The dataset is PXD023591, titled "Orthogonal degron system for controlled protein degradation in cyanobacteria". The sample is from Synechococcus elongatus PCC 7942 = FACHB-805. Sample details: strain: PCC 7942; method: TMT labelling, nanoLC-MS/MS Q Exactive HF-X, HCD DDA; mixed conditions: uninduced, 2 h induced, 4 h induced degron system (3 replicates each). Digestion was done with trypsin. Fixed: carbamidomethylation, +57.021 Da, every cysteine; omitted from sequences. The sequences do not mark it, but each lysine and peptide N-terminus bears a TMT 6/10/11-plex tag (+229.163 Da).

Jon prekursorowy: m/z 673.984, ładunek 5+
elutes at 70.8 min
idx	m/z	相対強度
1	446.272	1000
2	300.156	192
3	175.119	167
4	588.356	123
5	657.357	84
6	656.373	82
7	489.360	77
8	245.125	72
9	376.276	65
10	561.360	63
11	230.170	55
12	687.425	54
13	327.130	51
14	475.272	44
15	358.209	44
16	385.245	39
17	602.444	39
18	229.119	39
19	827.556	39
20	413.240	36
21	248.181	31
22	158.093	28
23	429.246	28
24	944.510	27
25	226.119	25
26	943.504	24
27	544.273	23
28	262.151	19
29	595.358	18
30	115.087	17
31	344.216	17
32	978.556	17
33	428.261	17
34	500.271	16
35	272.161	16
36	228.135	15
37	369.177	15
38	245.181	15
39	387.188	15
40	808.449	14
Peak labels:
376.276	y1 +K
489.360	y2 +L
245.181	y2²⁺
602.444	y3 +L
827.556	y5 +PQ
475.272	b3 +SSA
588.356	b4 +L
687.425	b5 +V
230.170	whole tag
Sequence: SSALVQAEDGDKVQVNLPNDPQLLK (prob. 0.90)
Molecular formula: C139[13C]12H252N35[15N]3O47
Monoisotopic mass: 3364.8811 Da
Backbone bonds with an ion: 7 of 24
Protein: ATP-dependent zinc metalloprotease FtsH (ftsH, Q31RJ0)
Residues: 61-85
Order not fixed by the main ion series: S1-A3, Q6-D20, P21-Q22